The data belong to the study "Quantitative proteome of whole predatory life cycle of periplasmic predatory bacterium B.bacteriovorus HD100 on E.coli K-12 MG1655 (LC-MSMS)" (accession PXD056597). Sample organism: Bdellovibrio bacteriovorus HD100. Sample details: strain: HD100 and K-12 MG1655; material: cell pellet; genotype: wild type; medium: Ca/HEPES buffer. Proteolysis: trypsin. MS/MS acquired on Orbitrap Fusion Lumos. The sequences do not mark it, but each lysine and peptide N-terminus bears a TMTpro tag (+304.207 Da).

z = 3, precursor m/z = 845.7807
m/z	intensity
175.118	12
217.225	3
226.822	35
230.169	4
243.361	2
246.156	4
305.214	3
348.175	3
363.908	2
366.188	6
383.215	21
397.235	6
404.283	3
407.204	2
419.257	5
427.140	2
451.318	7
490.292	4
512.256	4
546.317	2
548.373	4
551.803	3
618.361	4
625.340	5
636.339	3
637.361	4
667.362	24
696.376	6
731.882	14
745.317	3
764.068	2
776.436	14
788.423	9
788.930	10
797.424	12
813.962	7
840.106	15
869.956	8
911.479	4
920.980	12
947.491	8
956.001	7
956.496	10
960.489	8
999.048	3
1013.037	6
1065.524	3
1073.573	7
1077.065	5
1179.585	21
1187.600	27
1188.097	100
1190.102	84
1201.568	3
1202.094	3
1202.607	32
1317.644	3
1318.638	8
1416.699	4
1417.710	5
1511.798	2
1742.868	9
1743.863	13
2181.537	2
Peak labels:
y1: 175.12
y2: 246.16
y3: 383.22
y4: 512.26
y5: 625.34
y6: 696.38
y7: 797.42
y8: 960.49
y9: 1073.57
y10: 1202.61
y11: 1317.64
y12: 1416.70
y15: 1742.87
b1: 419.26
b2: 490.29
b3: 637.36
b4++: 397.24
b9++: 667.36
b10++: 731.88
b11++: 788.42
b12++: 869.96
b14++: 956.00
b16++: 1077.07
y3-NH3: 366.19
b4-NH3: 776.44
b7-NH3++: 551.80
b13-H2O++: 911.48
b14-NH3++: 947.49
precursor-NH3+++: 840.11
tag ion: 305.21
b11++ isotope: 788.93
b14++ isotope: 956.50
y12 isotope: 1417.71
y15 isotope: 1743.86
Peptide: NAFRPQTVDELYTALEHAR
Match confidence: very high
Elemental formula: C106[13C]7H176N30[15N]2O34
Precursor error: +0.0 ppm
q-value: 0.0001
Source protein: 1,4-dihydroxy-2-naphthoyl-CoA synthase (menB, Q6MHP8)
Species: Bdellovibrio bacteriovorus